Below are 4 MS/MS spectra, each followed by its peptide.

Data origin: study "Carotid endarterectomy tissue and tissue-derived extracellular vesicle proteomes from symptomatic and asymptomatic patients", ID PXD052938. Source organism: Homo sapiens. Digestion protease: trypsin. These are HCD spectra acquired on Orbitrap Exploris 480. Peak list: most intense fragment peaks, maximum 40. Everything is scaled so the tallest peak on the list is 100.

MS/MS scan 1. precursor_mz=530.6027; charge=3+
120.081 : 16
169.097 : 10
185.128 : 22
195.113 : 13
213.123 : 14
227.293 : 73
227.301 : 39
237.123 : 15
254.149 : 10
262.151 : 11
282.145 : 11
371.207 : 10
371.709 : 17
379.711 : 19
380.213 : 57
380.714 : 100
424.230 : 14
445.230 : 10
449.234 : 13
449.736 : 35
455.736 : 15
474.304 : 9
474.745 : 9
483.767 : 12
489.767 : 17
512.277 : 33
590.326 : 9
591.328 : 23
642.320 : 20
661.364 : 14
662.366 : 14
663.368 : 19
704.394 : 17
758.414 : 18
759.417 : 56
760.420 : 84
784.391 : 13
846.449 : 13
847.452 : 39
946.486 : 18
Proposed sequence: ERLDQPM[+15.9949]TEIVSR
Probability: 0.90
Mods: oxidation on M7 | Protein's organism: Homo sapiens | Neutral mass: 1588.786 Da
Matched peaks:
mz,ion
262.151,y2
474.304,y4
474.745,y8(2+)
642.320,b5
704.394,y6

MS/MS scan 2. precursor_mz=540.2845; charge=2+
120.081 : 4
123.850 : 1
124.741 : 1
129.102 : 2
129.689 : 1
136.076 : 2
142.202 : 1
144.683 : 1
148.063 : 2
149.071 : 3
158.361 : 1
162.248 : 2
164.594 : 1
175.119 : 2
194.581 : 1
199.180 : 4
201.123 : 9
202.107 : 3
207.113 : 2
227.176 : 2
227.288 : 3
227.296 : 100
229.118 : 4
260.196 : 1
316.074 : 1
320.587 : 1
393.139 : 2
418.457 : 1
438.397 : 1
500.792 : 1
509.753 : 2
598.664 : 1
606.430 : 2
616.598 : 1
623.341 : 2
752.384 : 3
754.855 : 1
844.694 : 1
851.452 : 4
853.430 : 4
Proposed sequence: DIVEYAELK
Probability: 0.90
Mods: none | Protein's organism: Homo sapiens | Neutral mass: 1078.554 Da
Matched peaks:
mz,ion
129.102,y1-H2O
136.076,Y immonium
201.123,a2
229.118,b2
260.196,y2
623.341,y5
752.384,y6
851.452,y7

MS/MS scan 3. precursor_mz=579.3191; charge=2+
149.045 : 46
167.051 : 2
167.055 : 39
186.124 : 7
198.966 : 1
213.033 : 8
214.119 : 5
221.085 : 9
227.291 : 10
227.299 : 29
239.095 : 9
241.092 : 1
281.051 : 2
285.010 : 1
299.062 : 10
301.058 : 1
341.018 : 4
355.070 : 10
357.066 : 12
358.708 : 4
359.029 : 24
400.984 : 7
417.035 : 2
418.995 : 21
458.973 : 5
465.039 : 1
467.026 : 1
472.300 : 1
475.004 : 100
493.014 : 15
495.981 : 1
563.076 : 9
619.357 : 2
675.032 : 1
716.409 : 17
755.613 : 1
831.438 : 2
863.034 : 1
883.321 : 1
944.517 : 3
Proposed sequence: NVIDPPIYAR
Probability: 0.90
Mods: none | Protein's organism: Homo sapiens | Neutral mass: 1156.624 Da
Matched peaks:
mz,ion
186.124,a2
214.119,b2
358.708,y6(2+)
619.357,y5
716.409,y6
831.438,y7
944.517,y8

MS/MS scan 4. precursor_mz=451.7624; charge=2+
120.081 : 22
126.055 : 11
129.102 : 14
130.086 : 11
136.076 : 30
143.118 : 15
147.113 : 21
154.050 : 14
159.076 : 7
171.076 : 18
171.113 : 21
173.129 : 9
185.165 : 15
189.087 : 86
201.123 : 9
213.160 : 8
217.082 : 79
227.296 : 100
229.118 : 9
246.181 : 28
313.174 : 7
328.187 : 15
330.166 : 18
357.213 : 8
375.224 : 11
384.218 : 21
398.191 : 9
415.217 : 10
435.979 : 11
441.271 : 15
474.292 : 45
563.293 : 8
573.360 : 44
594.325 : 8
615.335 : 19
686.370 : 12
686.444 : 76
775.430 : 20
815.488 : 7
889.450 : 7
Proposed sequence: SELVVEVK
Probability: 0.99
Mods: none | Protein's organism: Homo sapiens | Neutral mass: 901.510 Da
Matched peaks:
mz,ion
129.102,y1-H2O
130.086,y1-NH3
147.113,y1
185.165,int. LV-CO
189.087,a2
201.123,int. VE-CO
213.160,int. LV
217.082,b2
229.118,int. VE
246.181,y2
328.187,int. VVE
330.166,b3
357.213,y3-H2O
375.224,y3
441.271,int. ELVV
474.292,y4
573.360,y5
686.444,y6
815.488,y7